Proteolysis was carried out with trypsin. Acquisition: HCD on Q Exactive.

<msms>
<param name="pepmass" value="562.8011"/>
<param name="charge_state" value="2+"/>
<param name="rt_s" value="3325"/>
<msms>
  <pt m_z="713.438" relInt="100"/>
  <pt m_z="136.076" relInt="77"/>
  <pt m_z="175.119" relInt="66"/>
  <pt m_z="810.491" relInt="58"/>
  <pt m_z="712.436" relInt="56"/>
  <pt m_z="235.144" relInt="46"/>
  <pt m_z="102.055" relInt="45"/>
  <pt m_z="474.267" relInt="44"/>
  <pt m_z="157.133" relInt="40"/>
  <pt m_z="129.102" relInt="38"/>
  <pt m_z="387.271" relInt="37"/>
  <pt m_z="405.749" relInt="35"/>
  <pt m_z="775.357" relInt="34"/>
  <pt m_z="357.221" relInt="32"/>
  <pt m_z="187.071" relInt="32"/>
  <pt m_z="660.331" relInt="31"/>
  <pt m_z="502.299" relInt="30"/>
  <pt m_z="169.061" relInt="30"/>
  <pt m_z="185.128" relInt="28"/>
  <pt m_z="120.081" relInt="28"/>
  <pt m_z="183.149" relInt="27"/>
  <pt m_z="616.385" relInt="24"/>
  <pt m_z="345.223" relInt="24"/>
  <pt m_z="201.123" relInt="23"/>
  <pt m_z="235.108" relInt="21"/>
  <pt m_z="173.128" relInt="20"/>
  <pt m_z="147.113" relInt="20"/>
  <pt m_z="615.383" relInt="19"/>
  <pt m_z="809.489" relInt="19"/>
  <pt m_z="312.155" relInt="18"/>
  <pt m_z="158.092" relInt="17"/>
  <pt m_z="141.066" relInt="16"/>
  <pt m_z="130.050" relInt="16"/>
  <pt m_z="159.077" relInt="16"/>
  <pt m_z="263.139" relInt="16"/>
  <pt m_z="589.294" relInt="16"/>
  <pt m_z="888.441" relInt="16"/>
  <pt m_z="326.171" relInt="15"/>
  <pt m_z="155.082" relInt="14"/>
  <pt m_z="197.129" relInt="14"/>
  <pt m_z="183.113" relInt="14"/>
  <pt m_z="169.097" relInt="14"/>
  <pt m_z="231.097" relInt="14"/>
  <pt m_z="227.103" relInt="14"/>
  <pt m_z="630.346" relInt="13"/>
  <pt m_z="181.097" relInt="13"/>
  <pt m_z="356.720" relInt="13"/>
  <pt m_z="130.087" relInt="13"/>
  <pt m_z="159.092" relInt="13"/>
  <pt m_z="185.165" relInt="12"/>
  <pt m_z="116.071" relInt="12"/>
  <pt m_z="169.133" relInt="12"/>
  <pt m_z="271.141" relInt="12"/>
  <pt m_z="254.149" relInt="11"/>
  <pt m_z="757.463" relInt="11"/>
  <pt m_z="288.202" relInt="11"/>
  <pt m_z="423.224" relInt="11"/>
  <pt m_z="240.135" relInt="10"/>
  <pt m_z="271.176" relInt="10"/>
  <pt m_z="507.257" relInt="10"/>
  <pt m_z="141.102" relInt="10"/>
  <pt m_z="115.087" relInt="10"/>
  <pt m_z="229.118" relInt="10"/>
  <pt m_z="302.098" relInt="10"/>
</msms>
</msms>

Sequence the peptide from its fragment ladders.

Precursor m/z = 562.8011, charge = 2+, neutral mass = 1123.588 Da.

y series from the C-terminal end, starting value H2O + H+ (19.018):
y1 175.119: +156.101 = R
y2 288.202: +113.083 = L/I
y3 387.271: +99.069 = V
y4 502.299: +115.028 = D
y5 615.383: +113.084 = L/I
y6 712.436: +97.053 = P
y7 809.489: +97.053 = P
Last y ion to whole peptide (MH+): 315.11 = a gap that may be E + W (this step gives no order)

These singly charged ions give only part of the sequence: <315.11>PPLDVLR. L stands for leucine or isoleucine, which have the same mass.

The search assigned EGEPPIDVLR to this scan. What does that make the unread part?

Gap 315.11 -> EGE (315.107)
Whole peptide: calculated 1123.587 Da, measured 1123.588.

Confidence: secure
Fragment assignments: 175.119 = y1 +R, 288.202 = y2 +L, 387.271 = y3 +V, 502.299 = y4 +D, 615.383 = y5 +I, 712.436 = y6 +P, 356.720 = y6^2, 809.489 = y7 +P, 187.071 = b2 +EG, 158.092 = y1-17, 271.176 = y2-17, 169.061 = b2-18, 102.055 = a1, 159.077 = a2, 326.171 = int. PID, 423.224 = int. PPID